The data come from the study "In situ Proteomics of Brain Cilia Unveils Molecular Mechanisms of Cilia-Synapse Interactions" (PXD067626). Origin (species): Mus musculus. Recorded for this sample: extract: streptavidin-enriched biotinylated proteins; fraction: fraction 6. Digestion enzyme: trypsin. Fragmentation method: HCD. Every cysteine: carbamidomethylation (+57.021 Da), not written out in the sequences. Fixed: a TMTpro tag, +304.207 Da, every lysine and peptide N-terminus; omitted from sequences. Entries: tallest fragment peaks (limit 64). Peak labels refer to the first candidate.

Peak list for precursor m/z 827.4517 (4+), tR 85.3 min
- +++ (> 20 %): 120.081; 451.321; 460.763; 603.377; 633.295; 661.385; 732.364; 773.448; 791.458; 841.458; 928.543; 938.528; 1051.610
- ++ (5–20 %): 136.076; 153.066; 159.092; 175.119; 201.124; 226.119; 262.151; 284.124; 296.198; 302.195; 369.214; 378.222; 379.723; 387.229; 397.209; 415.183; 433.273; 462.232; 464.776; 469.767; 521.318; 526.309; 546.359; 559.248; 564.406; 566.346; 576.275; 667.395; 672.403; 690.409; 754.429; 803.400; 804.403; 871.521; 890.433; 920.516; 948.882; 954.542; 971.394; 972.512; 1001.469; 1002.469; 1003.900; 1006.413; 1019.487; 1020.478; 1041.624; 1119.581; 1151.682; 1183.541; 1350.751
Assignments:
451.321  y1 +K
566.346  y2 +D
667.395  y3 +T
754.429  y4 +S
841.458  y5 +S
954.542  y6 +I
1350.751  y10
433.273  b1 +Q
546.359  b2 +L
661.385  b3 +D
871.521  b5 +PL
928.543  b6 +G
1041.624  b7 +I
284.124  internal PAD
397.209  internal PADI
415.183  internal LDAD
Proposed peptide: QLDPLGILDADLDSSVPADIISSTDK (prob. 99%)
Modifications: only the fixed ones
Elemental formula: C132[13C]14H242N30[15N]4O51
Error: +1.1 ppm
Bond coverage: 13 of 25